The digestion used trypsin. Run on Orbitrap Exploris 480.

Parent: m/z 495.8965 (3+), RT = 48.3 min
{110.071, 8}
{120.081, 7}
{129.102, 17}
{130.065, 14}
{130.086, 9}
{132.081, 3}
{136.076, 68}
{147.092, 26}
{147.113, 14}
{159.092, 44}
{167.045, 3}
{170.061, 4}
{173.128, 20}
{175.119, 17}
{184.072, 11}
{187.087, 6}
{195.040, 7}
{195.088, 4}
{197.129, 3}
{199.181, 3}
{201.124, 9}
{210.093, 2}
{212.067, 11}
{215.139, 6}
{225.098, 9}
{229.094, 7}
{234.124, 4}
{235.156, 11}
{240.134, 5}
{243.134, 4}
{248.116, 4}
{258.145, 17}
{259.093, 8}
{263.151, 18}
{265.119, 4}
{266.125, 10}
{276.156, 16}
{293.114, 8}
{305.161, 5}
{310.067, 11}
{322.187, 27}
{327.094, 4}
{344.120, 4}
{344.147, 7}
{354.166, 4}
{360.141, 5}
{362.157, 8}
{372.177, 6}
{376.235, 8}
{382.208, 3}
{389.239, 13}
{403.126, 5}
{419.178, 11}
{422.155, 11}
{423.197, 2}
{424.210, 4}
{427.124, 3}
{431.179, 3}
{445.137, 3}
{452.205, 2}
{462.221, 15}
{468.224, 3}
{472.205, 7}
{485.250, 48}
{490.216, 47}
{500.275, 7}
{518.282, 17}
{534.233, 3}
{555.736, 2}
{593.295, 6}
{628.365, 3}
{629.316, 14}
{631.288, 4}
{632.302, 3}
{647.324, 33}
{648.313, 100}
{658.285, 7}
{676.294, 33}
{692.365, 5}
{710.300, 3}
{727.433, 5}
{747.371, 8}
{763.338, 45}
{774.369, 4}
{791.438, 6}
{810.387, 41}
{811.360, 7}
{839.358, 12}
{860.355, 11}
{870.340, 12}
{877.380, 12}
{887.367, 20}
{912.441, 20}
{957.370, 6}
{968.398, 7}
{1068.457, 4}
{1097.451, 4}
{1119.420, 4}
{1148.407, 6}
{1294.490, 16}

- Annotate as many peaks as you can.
  - 136.076: imm Y
- 490.216: b5+
- 159.092: imm W
- 810.387: y6+
- 676.294: b6+
- 647.324: y5+
- 518.282: y4+
- 258.145: y2-H2O+
- 129.102: y1-H2O+
- 276.156: y2+
- 462.221: a5+
- 629.316: y5-H2O+
- 147.113: y1+
- 389.239: y3+
- 839.358: b7+
- 422.155: int YEE
- 419.178: b4+
- 266.125: int HGA
- 225.098: b2+
- 130.086: y1-NH3+
- 110.071: imm H
- 362.157: b3+
- 472.205: b5-H2O+
- 968.398: b8+
- 344.147: b3-H2O+
- 811.360: a7+
- 658.285: b6-H2O+
- 500.275: y4-H2O+
- 372.177: int EEI
- 1097.451: b9+
- 354.166: int EEI-H2O
- 452.205: int HGAW
- 210.093: b4++

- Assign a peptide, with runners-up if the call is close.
  1. SHHGAWYEEIEK (confident, 99%)

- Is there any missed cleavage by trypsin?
  No.

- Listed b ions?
  b2, b3, b4, b5, b6, b7, b8 and b9.

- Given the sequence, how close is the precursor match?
  Calculated m/z: 495.8968; error: -0.5 ppm.

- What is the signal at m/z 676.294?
  The m/z 676.294 peak is b6+, meaning the first 6 residues (SHHGAW), charge 1+.